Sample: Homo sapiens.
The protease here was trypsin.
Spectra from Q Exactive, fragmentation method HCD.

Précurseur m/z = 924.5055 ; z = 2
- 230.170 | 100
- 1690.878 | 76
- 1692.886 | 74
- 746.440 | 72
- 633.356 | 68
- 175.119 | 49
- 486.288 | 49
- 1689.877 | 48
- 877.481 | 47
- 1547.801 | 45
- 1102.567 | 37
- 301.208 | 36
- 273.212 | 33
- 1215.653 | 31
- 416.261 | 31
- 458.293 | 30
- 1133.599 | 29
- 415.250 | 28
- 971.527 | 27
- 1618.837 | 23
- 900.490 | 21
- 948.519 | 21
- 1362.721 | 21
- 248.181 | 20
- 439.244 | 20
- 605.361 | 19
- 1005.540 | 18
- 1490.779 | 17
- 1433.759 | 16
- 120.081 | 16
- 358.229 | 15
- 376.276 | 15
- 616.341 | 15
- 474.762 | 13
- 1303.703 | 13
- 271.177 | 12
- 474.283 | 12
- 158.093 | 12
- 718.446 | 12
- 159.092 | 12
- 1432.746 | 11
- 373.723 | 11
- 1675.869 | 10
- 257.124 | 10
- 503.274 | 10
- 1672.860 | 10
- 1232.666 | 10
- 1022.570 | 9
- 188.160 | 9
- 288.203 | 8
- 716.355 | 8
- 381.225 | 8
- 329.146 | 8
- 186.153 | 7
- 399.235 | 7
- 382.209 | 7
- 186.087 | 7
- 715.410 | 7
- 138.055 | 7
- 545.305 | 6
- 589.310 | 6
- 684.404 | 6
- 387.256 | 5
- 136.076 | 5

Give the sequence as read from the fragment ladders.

Precursor record: m/z 924.5055 | charge 2+ | neutral mass 1846.996 Da.

y ladder, starting at 19.018 for water plus a proton, read from the C-terminus:
y1 175.119: +156.101 = R
y2 288.203: +113.084 = L/I
y3 416.261: +128.058 = Q
y4 545.305: +129.044 = E
y5 616.341: +71.036 = A
y6 715.410: +99.069 = V
y8 900.490: +185.080 = a gap, perhaps A + N, or G + Q
y9 971.527: +71.037 = A
y10 1102.567: +131.040 = M
y11 1215.653: +113.086 = L/I
y12 1362.721: +147.068 = F
y13 1433.759: +71.038 = A
y14 1490.779: +57.020 = G
y15 1547.801: +57.022 = G
Last y -> MH+ (whole peptide): 300.20 = A with the terminal +229.16

b ions, from the N-terminus, starting at a proton (1.007):
b1 301.208: +300.201 = A with the terminal +229.16
b2 358.229: +57.021 = G
b3 415.250: +57.021 = G
b4 486.288: +71.038 = A
b5 633.356: +147.068 = F
b6 746.440: +113.084 = L/I
b7 877.481: +131.041 = M
b8 948.519: +71.038 = A
b9 1005.540: +57.021 = G
b10 1133.599: +128.059 = Q
b11 1232.666: +99.067 = V
b12 1303.703: +71.037 = A
b13 1432.746: +129.043 = E
Difference between MH+ less water and the last b ion: 397.25 = a stretch of undetermined residues

The matching sequence is (tmt)-AGGAFLMAGQVAEQLR, which has a calculated mass of 1846.993 Da. These steps cannot tell L from I.

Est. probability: 99%
Peak identities: imm(F) 120.081, y(1)-NH3 158.093, y(1) 175.119, int. GQ 186.087, intact tag 230.170, int. AGQ 257.124, y(2)-NH3 271.177, a(1) 273.212, y(2) 288.203, b(1) 301.208, int. AEQ 329.146, b(2) 358.229, a(3) 387.256, y(3)-NH3 399.235, b(3) 415.250, y(3) 416.261, a(4) 458.293, b(4) 486.288, y(4) 545.305, a(5) 605.361, y(5) 616.341, b(5) 633.356, y(6) 715.410, a(6) 718.446, b(6) 746.440, b(7) 877.481, y(8) 900.490, b(8) 948.519, y(9) 971.527, b(9) 1005.540, y(10) 1102.567, b(10) 1133.599, y(11) 1215.653, b(11) 1232.666, b(12) 1303.703, y(12) 1362.721, b(13) 1432.746, y(13) 1433.759, y(14) 1490.779, y(15) 1547.801